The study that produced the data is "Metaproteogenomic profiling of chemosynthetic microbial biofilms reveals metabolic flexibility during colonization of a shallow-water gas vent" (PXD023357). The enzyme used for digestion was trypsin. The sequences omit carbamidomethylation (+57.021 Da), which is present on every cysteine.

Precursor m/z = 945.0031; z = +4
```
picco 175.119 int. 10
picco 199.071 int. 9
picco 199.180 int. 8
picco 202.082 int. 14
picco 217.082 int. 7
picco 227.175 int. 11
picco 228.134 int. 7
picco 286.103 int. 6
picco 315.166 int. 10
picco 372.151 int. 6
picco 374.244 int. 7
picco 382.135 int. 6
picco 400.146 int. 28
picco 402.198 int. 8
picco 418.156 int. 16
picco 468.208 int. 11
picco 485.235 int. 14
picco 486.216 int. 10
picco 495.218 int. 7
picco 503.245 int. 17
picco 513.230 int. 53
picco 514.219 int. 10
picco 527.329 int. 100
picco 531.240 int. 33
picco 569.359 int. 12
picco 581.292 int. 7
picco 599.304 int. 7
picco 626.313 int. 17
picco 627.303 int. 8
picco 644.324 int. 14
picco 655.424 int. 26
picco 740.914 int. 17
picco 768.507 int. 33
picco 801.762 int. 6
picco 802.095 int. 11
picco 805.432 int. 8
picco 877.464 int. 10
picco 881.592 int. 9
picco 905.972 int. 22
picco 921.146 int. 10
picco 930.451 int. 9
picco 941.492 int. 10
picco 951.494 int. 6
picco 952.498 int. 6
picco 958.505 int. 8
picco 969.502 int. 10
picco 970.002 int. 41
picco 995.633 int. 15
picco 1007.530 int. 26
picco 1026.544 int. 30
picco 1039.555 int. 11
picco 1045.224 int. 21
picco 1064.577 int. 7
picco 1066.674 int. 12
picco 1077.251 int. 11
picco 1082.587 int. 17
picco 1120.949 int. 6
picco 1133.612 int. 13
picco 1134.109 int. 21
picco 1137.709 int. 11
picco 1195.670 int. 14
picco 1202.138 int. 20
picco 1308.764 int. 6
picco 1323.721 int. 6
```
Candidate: ESSNIILFIDEIHTIIGAGGSEGGNDAANILKPALAR (0.99)
Calculated monoisotopic mass: 3775.9745 Da | Precursor mass error: +2.3 ppm | Intensity explained: 82% | Bond coverage: 23 of 36 | Order taken from the database: E1-S2, S3-N4, I9-I12, T14-I15, G20-S21, G23-D26, P33-A36
Ion assignments:
m/z 175.119: y1
m/z 199.071: b2-H2O
m/z 199.180: int(II-CO)
m/z 202.082: int(SN)
m/z 217.082: b2
m/z 227.175: int(II)
m/z 228.134: int(NI)
m/z 286.103: b3-H2O
m/z 315.166: int(SNI)
m/z 372.151: int(NDAA)
m/z 374.244: int(ILF)
m/z 400.146: b4-H2O
m/z 402.198: int(SSNI)
m/z 418.156: b4
m/z 495.218: int(DEIH)
m/z 503.245: a5
m/z 513.230: b5-H2O
m/z 514.219: b5-NH3
m/z 527.329: y5
m/z 531.240: b5
m/z 569.359: y11²⁺
m/z 626.313: b6-H2O
m/z 627.303: b6-NH3
m/z 644.324: b6
m/z 655.424: y6
m/z 740.914: y15²⁺
m/z 768.507: y7
m/z 801.762: y25³⁺
m/z 802.095: y25³⁺ M+1
m/z 805.432: y16²⁺
m/z 877.464: y18²⁺
m/z 881.592: y8
m/z 905.972: y19²⁺
m/z 941.492: y20²⁺
m/z 958.505: y29³⁺
m/z 970.002: y21²⁺
m/z 995.633: y9
m/z 1007.530: y30³⁺
m/z 1026.544: y22²⁺
m/z 1045.224: y31³⁺
m/z 1066.674: y10
m/z 1133.612: y24²⁺
m/z 1134.109: y24²⁺ M+1
m/z 1137.709: y11
m/z 1202.138: y25²⁺